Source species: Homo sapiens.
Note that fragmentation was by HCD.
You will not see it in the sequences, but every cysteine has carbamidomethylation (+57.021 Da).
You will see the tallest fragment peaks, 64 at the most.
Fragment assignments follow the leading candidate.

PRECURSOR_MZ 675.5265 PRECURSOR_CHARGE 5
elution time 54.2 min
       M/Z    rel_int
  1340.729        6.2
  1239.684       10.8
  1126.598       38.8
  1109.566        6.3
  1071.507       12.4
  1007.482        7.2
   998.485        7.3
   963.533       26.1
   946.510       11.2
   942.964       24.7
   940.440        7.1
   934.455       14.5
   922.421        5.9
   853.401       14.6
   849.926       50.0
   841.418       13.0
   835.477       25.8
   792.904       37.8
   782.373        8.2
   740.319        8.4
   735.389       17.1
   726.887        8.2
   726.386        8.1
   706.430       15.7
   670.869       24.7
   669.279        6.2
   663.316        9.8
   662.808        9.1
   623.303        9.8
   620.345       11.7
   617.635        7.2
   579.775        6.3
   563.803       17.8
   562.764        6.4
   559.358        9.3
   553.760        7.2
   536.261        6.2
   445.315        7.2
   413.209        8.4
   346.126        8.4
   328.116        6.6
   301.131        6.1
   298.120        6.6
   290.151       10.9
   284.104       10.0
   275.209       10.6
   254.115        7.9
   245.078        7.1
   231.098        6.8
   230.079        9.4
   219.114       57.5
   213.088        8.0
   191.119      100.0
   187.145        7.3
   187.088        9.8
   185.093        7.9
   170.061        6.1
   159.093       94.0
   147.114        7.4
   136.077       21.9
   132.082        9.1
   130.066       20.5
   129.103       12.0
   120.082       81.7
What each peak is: 147.114: y1 +K, 275.209: y2 +K, 445.315: y4 +GL, 559.358: y5 +N, 706.430: y6 +F, 835.477: y7 +E, 963.533: y8 +Q, 1126.598: y9 +Y, 563.803: y9^2, 1239.684: y10 +L, 620.345: y10^2, 1340.729: y11 +T, 670.869: y11^2, 735.389: y12^2 +E, 792.904: y13^2 +D, 849.926: y14^2 +N, 942.964: y15^2 +W, 1007.482: y16^2 +E, 219.114: b2 +AF, 290.151: b3 +A, 1071.507: b10, 536.261: b10^2, 579.775: b11^2 +S, 129.103: y1-18, 946.510: y8-17, 1109.566: y9-17, 726.386: y12-18^2, 841.418: y14-17^2, 934.455: y15-17^2, 998.485: y16-18^2, 191.119: a2, 213.088: internal TE-18, 230.079: internal ND, 231.098: internal TE, 245.078: internal DE, 301.131: internal WN, 328.116: internal DET-18, 346.126: internal DET, 120.082: immonium F, 136.077: immonium Y, 159.093: immonium W, 726.887: y12-18^2 13C
Best match: AFAGMTNHQLSTTEWNDETLYQEFNGLKK
Confidence: 99%
Monoisotopic mass: 3372.5721 Da
Mass error: +7.1 ppm
Protein: Chitotriosidase-1 (CHIT1, Q13231)
Stretches of unproven order: A1-F2, G4-L10, G26-L27